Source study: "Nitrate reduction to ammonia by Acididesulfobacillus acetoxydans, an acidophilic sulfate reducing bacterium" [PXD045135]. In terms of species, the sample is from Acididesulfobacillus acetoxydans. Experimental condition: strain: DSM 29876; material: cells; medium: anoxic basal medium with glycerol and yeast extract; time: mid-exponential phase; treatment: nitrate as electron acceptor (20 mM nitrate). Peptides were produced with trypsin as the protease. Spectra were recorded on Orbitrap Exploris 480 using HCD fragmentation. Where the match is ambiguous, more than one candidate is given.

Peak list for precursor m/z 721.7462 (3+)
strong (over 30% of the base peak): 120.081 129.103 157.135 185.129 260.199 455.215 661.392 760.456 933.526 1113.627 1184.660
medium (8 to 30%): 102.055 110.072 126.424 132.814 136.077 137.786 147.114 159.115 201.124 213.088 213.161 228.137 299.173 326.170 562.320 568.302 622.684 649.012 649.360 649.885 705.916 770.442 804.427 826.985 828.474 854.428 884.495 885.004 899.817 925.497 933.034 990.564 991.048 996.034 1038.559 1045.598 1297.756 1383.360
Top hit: ALNPDLEIIAPWRLWDIK
Conf.: 99%
Also possible: n/a
Elemental formula: C103H159N25O26 | Theoretical neutral mass: 2162.1888 Da | Precursor error: +12.9 ppm | Intensity explained: 48% | Cleavages seen: 11 of 17 | Neutral mass: 2162.217 Da | Residues the ladder does not order: A1-L2, P11-D16
Peak identities: 147.114 y1, 260.199 y2, 1113.627 y8, 1184.660 y9, 1297.756 y10, 705.916 y11²⁺, 770.442 y12²⁺, 826.985 y13²⁺, 884.495 y14²⁺, 933.034 y15²⁺, 185.129 b2, 299.173 b3, 129.103 y1-H2O, 157.135 a2, 455.215 internal-PDLE, 568.302 internal-PDLEI, 102.055 immonium E, 885.004 y14²⁺ 13C